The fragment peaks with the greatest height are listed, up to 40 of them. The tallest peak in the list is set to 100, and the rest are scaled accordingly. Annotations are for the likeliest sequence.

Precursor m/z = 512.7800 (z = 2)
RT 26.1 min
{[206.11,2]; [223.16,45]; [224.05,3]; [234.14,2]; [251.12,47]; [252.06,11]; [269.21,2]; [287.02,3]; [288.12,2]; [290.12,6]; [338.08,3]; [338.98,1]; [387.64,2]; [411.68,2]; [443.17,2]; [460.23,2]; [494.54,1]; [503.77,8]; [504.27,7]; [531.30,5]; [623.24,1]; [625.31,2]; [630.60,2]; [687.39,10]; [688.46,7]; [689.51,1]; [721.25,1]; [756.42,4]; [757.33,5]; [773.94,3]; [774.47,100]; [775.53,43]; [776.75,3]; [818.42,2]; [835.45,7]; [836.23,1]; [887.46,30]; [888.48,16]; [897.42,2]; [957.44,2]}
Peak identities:
a(2) 223.16
b(2) 251.12
b(3) 338.08
y(4) 460.23
precursor-H2O 2+ 503.77
y(5) 531.30
y(7) 687.39
y(8)-H2O 756.42
y(8)-NH3 757.33
y(8) 774.47
y(8) 13C 775.53
y(9) 887.46
y(9) 13C 888.48
Call: HLSGVAGVER, 99%
Mass error: -0.7 ppm

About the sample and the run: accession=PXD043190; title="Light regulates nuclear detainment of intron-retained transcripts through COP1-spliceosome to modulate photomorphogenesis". Taxonomy: Arabidopsis thaliana. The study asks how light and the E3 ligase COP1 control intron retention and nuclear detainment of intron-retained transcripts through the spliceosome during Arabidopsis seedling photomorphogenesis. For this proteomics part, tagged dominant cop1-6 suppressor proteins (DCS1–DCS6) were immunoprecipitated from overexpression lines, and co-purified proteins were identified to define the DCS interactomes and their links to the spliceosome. Conditions of this sample: genotype: DCS6 overexpression (YFP tag); treatment: immunoprecipitation bait DCS6 (YFP tag). The proteins had been digested by trypsin. The instrument in this experiment was Orbitrap Fusion; ions were fragmented by HCD. MS2 resolution: low (0.5 m/z tolerance).